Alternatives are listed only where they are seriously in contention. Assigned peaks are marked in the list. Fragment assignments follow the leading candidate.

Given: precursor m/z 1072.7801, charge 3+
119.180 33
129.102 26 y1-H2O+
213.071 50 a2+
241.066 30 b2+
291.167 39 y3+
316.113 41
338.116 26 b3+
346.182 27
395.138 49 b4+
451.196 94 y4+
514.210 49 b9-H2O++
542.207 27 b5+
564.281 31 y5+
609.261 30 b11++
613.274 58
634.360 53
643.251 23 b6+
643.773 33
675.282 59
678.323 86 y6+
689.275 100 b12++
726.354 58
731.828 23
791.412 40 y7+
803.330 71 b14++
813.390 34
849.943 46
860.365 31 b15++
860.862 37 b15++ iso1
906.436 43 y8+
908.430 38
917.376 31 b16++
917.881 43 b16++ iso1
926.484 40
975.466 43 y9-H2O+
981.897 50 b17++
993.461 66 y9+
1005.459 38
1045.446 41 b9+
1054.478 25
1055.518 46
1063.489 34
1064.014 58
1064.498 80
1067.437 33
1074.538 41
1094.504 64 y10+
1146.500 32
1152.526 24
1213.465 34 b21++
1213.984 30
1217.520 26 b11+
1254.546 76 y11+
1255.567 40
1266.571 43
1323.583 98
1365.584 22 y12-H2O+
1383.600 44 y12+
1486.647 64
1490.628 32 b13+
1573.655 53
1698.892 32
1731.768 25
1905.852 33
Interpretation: C(+39.99)PPGFTQHHTAC(+57.02)IDNNEC(+57.02)TSDINLC(+57.02)GSK 75%
Precursor neutral mass: 3215.318 Da

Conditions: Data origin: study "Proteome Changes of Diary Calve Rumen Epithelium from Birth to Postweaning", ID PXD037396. The specimen is from Bos taurus. The sample: strain: Holstein; material: rumen epithelium. Proteins were proteolysed with trypsin. Peptides were fragmented with HCD and the spectra were recorded on Q Exactive HF.